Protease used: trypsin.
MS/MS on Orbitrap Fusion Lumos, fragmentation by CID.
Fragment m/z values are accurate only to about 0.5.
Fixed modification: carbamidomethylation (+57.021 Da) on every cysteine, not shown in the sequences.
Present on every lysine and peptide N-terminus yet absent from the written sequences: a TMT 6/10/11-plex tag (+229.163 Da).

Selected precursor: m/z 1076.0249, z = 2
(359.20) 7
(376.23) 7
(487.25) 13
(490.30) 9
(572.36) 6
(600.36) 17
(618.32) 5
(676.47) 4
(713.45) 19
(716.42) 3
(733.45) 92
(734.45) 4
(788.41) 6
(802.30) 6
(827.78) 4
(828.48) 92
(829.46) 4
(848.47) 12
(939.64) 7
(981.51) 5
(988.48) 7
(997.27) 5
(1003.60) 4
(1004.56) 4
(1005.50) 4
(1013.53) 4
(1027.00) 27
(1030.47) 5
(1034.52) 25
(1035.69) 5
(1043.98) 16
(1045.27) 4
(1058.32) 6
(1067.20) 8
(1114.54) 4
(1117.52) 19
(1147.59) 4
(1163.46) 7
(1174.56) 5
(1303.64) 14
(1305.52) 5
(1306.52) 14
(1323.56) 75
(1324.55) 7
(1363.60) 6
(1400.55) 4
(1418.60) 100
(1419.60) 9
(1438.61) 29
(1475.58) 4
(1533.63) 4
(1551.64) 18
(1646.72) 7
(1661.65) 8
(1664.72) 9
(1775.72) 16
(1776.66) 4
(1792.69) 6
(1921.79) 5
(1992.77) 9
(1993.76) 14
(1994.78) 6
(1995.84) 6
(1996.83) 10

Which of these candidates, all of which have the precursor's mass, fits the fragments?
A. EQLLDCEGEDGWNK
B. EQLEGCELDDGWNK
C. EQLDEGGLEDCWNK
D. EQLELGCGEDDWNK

Select A (EQLLDCEGEDGWNK).

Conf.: near certain, 99%
What each peak is: 376.23 (y1+); 487.25 (b2+); 490.30 (y2+); 572.36 (a3+); 600.36 (b3+); 676.47 (y3+); 713.45 (b4+); 716.42 (y4-NH3+); 733.45 (y4+); 734.45 (y4+ 13C); 828.48 (b5+); 829.46 (b5+ 13C); 848.47 (y5+); 988.48 (b6+); 1034.52 (y7+); 1035.69 (y7+ 13C); 1067.20 (p-H2O++); 1117.52 (b7+); 1163.46 (y8+); 1174.56 (b8+); 1303.64 (b9+); 1305.52 (y9-H2O+); 1306.52 (y9-NH3+); 1323.56 (y9+); 1324.55 (y9+ 13C); 1400.55 (b10-H2O+); 1418.60 (b10+); 1419.60 (b10+ 13C); 1438.61 (y10+); 1475.58 (b11+); 1533.63 (y11-H2O+); 1551.64 (y11+); 1646.72 (y12-H2O+); 1661.65 (b12+); 1664.72 (y12+); 1775.72 (b13+); 1776.66 (b13+ 13C); 1792.69 (y13+)